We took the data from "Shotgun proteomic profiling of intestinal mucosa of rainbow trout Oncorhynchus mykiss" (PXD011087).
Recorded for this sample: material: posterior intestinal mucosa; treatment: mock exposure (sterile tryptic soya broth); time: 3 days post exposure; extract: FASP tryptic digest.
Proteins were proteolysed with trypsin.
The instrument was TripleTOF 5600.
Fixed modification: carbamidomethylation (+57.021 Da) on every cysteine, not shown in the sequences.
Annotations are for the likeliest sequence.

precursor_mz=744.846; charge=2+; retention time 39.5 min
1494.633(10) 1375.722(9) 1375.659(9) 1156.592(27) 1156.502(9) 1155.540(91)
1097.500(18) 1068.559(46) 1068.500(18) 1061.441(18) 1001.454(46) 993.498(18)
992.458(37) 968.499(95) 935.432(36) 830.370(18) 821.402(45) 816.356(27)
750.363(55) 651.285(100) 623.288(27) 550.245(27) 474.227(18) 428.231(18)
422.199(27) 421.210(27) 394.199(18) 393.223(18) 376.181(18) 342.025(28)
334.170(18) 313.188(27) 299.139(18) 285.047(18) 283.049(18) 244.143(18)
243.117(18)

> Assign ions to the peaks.
334.170 = b3 | 550.245 = y4 | 651.285 = y5 | 750.363 = y6 | 821.402 = y7 | 935.432 = y8 | 992.458 = y9 | 1155.540 = y10

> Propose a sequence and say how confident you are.
LGYYGNAVTQSCR - 0.99

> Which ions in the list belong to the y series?
y4, y5, y6, y7, y8, y9 and y10.

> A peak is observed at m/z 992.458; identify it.
Identity of m/z 992.458: y9 - the last 9 residues (GNAVTQSCR), charge 1+.

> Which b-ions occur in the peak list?
b3.

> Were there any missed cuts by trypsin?
None.